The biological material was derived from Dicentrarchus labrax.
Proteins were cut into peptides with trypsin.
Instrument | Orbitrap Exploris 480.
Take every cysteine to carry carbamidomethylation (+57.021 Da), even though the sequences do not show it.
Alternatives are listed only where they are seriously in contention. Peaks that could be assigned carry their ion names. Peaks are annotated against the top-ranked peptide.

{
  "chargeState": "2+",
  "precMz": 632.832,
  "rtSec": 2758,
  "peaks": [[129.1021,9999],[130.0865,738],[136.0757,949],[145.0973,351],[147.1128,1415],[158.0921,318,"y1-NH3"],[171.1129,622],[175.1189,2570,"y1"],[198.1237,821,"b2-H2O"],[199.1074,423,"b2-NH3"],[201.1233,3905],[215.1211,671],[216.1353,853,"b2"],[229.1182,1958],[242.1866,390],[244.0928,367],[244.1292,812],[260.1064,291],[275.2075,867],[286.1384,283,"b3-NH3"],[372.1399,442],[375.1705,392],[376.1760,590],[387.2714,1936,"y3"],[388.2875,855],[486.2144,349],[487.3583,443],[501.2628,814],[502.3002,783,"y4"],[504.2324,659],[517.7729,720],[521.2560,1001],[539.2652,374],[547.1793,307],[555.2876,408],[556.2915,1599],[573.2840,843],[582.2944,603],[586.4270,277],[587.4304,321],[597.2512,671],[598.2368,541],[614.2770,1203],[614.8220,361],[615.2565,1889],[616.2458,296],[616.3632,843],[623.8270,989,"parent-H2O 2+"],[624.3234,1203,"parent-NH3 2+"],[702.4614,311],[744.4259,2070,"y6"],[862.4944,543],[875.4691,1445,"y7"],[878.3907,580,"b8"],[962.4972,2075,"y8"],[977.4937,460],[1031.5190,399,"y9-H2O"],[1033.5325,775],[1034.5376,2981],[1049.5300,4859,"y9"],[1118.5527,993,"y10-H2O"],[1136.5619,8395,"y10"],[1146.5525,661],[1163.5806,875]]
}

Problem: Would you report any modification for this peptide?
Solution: No.

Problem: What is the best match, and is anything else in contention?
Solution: KSSSMLEDVLR [99%]